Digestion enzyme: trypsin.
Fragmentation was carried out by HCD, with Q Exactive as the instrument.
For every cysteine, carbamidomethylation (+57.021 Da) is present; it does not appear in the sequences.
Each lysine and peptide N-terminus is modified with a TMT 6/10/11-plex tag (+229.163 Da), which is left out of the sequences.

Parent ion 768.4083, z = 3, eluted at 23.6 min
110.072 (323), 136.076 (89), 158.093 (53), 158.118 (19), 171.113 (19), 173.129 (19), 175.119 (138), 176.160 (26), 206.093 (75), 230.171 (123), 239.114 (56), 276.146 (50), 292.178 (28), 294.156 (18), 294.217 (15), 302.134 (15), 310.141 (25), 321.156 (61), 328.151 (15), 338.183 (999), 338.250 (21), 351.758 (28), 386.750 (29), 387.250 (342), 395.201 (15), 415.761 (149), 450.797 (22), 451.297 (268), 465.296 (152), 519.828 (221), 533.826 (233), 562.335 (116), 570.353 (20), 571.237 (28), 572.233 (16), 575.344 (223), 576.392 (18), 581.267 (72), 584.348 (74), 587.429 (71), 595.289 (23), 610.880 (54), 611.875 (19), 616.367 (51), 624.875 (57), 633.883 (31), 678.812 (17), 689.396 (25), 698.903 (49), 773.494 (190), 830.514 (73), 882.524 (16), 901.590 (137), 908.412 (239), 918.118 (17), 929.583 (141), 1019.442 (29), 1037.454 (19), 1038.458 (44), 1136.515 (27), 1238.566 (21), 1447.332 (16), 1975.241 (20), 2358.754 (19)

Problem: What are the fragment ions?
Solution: 338.183 (y2) | 387.250 (b3²⁺) | 110.072 (imm(H)) | 908.412 (y8) | 533.826 (b6²⁺) | 575.344 (b7-H2O²⁺) | 773.494 (b3) | 465.296 (b5²⁺) | 415.761 (b4²⁺) | 929.583 (b5) | 175.119 (y1) | 901.590 (a5) | 230.171 (cleaved tag) | 136.076 (imm(Y)) | 584.348 (b7²⁺) | 830.514 (b4) | 581.267 (y5) | 587.429 (b1) | 321.156 (y2-NH3) | 624.875 (b8-H2O²⁺) | 239.114 (internal HT) | 158.093 (y1-NH3) | 633.883 (b8²⁺) | 1019.442 (y9-H2O) | 571.237 (internal PTEAGD) | 1136.515 (y10) | 310.141 (internal EPT-H2O) | 689.396 (b9-H2O²⁺) | 1037.454 (y9) | 294.156 (internal GVH) | 678.812 (y12-H2O²⁺) | 294.217 (b1²⁺) | 302.134 (internal TEA) | 328.151 (internal EPT)

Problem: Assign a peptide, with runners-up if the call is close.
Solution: {"KADGVHTVEPTEAGDYR": 0.99}